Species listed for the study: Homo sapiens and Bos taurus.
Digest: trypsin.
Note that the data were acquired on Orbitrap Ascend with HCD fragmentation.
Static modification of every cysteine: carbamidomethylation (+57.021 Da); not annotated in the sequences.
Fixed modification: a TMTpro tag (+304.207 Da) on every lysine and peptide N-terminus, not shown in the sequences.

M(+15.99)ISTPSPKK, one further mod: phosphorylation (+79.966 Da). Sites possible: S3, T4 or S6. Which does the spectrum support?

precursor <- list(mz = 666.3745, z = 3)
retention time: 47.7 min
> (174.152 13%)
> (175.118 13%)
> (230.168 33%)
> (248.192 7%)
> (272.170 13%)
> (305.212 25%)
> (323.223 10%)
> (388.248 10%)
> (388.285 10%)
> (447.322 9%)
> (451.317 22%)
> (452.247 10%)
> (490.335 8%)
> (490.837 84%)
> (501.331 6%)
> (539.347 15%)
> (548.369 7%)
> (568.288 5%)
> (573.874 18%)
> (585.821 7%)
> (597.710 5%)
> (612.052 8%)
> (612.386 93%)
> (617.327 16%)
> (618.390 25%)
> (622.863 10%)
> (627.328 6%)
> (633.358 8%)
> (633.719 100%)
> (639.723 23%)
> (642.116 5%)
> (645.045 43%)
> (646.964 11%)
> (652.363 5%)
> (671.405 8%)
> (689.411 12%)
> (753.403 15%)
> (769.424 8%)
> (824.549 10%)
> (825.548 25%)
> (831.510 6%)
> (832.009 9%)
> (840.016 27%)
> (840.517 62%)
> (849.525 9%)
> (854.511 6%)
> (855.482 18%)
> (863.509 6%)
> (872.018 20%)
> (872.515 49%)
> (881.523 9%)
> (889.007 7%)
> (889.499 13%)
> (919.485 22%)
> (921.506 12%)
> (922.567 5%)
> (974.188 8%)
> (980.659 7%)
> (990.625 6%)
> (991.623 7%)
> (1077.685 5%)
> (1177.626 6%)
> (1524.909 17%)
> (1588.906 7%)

Judged by y5(2+) at 622.863 and b4 at 753.403, the fit is to S6 and not to T4. The fragment evidence, y5(2+) at 622.863, b3 at 652.363 and b4 at 753.403, agrees with S6 but not with S3. The modification is on S6: M(+15.99)ISTPS(+79.97)PKK.

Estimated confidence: 98%
Peaks accounted for: 305.212 = cleaved tag; 451.317 = y1; 452.247 = b1; 490.837 = y3(2+); 501.331 = b2-64; 573.874 = y5-98(2+); 622.863 = y5(2+); 633.719 = p-98(3+); 645.045 = p-64(3+); 652.363 = b3; 689.411 = b4-64; 753.403 = b4; 919.485 = b6-98; 980.659 = y3